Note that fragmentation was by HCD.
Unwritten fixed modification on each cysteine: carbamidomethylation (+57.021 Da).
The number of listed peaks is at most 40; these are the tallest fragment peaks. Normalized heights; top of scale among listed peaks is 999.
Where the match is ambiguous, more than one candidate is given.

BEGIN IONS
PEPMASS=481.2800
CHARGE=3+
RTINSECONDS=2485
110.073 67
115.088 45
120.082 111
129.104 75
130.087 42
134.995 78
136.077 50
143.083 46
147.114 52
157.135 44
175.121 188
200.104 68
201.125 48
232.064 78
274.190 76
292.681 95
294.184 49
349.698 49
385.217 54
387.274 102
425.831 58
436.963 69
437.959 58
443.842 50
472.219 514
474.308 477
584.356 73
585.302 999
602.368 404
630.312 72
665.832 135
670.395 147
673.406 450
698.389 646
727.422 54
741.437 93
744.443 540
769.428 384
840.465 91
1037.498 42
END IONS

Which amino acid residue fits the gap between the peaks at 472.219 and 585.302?
Here the gap is 113.083, a match for leucine or isoleucine (L/I) with its residue mass of 113.084.

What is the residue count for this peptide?
Residues: 13.

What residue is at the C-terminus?
Arginine (R).

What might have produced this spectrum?
READLLAAQSLVR
Confidence in the match: 0.99
Other candidates: n/a

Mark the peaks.
175.121 is y1, 274.190 is y2, 387.274 is y3, 474.308 is y4, 602.368 is y5, 673.406 is y6, 744.443 is y7, 472.219 is b4, 585.302 is b5, 698.389 is b6, 349.698 is b6^2+, 769.428 is b7, 385.217 is b7^2+, 840.465 is b8, 584.356 is y5-H2O, 292.681 is y5-H2O^2+, 727.422 is y7-NH3, 670.395 is a6, 741.437 is a7, 115.088 is int AA-CO, 143.083 is int AA, 200.104 is int AQ, 201.125 is int SL